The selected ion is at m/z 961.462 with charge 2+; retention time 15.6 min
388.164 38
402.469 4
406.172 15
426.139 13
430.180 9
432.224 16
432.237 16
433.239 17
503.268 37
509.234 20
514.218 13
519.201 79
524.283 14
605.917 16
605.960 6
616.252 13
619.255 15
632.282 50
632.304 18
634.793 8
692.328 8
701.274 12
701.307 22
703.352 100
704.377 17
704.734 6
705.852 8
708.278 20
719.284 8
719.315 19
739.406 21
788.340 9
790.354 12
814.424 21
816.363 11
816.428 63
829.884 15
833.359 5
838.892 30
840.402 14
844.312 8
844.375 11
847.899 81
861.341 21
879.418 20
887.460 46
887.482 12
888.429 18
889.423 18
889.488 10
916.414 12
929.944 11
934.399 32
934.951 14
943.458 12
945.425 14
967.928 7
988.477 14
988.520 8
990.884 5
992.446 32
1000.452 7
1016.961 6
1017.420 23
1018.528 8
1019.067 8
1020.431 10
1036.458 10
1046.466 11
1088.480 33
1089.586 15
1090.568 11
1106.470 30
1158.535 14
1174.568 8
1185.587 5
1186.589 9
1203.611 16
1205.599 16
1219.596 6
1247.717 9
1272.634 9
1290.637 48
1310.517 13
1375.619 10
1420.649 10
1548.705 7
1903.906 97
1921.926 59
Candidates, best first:
#1 [Carbamidomethyl]-AVC[Carbamidomethyl]MLSNTTAIAEAWAR | likely, 75%
#2 other | long shot, 25%
Peak annotations: 432.237 is y3 +WAR, 503.268 is y4 +A, 632.304 is y5 +E, 703.352 is y6 +A, 816.428 is y7 +I, 887.482 is y8 +A, 988.520 is y9 +T, 1089.586 is y10 +T, 1203.611 is y11 +N, 847.899 is y15^2, 388.164 is b3 +[Carbamidomethyl]-AVC[Carbamidomethyl], 519.201 is b4 +M, 632.282 is b5 +L, 719.315 is b6 +S, 833.359 is b7 +N, 934.399 is b8 +T, 1219.596 is b11 +TAI, 1290.637 is b12 +A, 1185.587 is y11-H2O, 1186.589 is y11-NH3, 1272.634 is y12-H2O, 838.892 is y15-H2O^2, 888.429 is y16-H2O^2, 701.307 is b6-H2O, 916.414 is b8-H2O, 1088.480 is b10-H2O, 1921.926 is prec

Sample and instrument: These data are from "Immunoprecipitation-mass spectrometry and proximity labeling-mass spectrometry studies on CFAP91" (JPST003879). Sample organism: Mus musculus. Sample conditions: method: nanoLC-MS/MS, timsTOF Pro. Enzyme used for proteolysis: trypsin.